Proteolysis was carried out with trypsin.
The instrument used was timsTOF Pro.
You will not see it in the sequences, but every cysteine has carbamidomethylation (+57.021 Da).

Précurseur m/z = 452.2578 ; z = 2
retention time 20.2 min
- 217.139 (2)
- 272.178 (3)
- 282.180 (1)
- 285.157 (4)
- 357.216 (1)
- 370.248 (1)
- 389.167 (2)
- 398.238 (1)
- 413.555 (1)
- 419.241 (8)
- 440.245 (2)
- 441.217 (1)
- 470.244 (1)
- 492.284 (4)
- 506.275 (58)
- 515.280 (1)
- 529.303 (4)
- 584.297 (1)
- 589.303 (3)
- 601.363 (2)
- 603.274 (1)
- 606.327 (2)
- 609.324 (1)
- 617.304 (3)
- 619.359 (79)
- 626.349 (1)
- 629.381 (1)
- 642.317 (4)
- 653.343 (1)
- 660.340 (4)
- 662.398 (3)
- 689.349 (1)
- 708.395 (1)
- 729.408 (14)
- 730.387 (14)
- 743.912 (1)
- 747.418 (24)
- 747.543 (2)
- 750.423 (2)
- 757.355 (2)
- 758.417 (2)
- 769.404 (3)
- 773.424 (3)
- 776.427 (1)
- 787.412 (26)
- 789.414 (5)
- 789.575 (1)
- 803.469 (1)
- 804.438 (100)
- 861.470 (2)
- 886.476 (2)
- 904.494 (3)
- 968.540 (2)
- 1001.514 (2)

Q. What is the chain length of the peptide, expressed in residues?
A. The peptide has 8 residues.

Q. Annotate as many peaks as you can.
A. y3 +FPR = 419.241 | y4 +S = 506.275 | y5 +L = 619.359 | y6 +Q = 747.418 | y7 +G = 804.438 | b3 +VGQ = 285.157 | b4 +L = 398.238 | y6-H2O = 729.408 | y6-NH3 = 730.387 | y7-NH3 = 787.412 | a4 = 370.248

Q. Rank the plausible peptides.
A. VGQLSFPR [near certain, 99%]